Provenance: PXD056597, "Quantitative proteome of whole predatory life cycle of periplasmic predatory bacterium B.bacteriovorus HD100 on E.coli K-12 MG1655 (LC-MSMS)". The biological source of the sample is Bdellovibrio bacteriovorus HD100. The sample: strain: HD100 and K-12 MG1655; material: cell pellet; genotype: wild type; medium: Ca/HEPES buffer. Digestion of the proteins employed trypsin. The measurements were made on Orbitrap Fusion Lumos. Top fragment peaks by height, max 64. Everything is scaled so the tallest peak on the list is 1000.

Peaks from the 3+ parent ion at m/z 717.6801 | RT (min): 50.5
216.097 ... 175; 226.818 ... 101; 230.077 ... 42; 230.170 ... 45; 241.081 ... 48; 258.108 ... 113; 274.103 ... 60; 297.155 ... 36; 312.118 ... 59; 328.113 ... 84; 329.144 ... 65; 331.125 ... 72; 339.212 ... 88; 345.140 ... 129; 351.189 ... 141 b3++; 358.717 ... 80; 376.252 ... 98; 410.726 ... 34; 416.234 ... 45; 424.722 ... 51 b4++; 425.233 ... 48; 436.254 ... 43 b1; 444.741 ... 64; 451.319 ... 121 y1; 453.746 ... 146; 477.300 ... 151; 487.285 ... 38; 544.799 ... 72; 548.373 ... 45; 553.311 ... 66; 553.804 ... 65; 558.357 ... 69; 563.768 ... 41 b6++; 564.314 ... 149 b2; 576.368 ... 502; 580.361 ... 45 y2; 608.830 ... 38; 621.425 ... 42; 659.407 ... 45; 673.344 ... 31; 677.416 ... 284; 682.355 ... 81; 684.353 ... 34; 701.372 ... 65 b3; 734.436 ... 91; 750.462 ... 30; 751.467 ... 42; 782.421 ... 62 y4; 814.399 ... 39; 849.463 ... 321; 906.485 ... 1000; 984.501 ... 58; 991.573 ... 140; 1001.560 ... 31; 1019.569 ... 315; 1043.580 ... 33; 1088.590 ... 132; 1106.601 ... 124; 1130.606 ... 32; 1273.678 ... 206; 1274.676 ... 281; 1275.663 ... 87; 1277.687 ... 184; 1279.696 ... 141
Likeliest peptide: (tmtpro)-MQHFYDNESDEK(tmtpro)
Reliability: strong, 90%
Modifications: a TMTpro tag on the N-terminus and a TMTpro tag on K12 | Elemental formula: C81[13C]14H141N19[15N]4O31S | Calculated monoisotopic mass: 2150.0236 Da | Intensity explained: 10% | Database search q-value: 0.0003 | From protein: 6-hydroxymethylpterin diphosphokinase MptE-like domain-containing protein (Bd1677, Q6MMF6) | Species: Bdellovibrio bacteriovorus | Precursor neutral mass: 2150.018 Da | Stretches of unproven order: Y5-D6, N7-E8, S9-D10